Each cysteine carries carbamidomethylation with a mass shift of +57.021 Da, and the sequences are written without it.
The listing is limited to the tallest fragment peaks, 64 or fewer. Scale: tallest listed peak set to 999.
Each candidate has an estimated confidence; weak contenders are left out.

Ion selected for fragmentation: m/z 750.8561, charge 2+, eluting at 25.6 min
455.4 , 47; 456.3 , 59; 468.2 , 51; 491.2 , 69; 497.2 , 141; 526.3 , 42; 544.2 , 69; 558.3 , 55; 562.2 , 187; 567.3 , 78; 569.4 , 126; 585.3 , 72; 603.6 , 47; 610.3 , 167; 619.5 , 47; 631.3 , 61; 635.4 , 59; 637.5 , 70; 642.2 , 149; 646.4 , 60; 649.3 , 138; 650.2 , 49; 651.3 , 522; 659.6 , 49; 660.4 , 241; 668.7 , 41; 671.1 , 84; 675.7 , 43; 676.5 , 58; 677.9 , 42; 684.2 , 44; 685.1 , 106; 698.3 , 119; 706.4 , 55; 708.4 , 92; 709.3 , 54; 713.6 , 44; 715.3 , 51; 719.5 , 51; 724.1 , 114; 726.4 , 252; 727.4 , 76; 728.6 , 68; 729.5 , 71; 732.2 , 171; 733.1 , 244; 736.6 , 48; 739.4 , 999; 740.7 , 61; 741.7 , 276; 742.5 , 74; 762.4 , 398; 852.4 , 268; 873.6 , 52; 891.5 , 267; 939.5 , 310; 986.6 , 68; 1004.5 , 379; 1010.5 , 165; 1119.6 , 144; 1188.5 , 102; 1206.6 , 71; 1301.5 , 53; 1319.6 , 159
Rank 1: SSSTQASIEIDSLY 0.99
Modifications: none
Precursor mass error: -1.0 ppm
Share of listed intensity explained: 53%
Neutral mass: 1499.698 Da
Stretches of unproven order: S1-Q5
Annotation:
739.4	y6+
762.4	b8+
1004.5	b10+
939.5	y8+
741.7	prec-H2O++
852.4	y7+
891.5	b9+
562.2	b6+
610.3	y5+
1010.5	y9+
1319.6	b13+
1119.6	b11+
497.2	y4+
649.3	b7+
1188.5	b12-H2O+
1206.6	b12+
491.2	b5+
544.2	b6-H2O+
986.6	b10-H2O+
631.3	b7-H2O+
650.2	b7+ 13C

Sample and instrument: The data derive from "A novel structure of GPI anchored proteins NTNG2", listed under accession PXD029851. The sample comes from Homo sapiens. The sample: strain: Expi293F; material: purified protein from PI-PLC-released cell supernatant; genotype: transient expression of HA-NTNG2; extract: HA affinity purification, in-gel chymotrypsin digest. For digestion, chymotrypsin was used. Data were collected on LTQ Orbitrap Velos. Fragment tolerance: 0.5 m/z.